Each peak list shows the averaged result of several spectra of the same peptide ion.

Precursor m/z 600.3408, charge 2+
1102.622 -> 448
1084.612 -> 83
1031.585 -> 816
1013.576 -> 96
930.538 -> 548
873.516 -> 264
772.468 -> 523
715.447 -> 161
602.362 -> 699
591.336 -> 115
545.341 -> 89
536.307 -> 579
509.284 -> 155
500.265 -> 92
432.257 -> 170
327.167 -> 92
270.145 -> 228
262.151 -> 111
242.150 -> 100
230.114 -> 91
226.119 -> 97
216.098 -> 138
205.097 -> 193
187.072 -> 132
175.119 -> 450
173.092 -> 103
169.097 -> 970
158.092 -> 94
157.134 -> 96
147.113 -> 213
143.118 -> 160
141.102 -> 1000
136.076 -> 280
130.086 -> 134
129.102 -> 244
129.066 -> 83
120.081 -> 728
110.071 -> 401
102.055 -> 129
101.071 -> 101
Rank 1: PATGTGIGLAVSR
Certainty: 99%
Other candidates: none found
Mods: none
Explained intensity: 66%
Backbone bonds with an ion: 11 of 12
Protein: Aerobic respiration control sensor protein ArcB (arcB, P0AEC3)
Species: Escherichia coli
Residues the ladder does not order: A10-V11
Assignments:
mz,ion
141.102,a2+
169.097,b2+
1031.585,y11+
602.362,y6+
930.538,y10+
772.468,y8+
175.119,y1+
1102.622,y12+
873.516,y9+
270.145,b3+
432.257,y4+
715.447,y7+
216.098,internal GTG
591.336,prec-H2O++
262.151,y2+
173.092,internal AT
242.150,a3+
1013.576,y11-H2O+
158.092,y1-NH3+
327.167,b4+
230.114,internal ATG
545.341,y5+
1084.612,y12-H2O+

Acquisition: The sample derives from Escherichia coli. For these spectra the fragmentation method was HCD.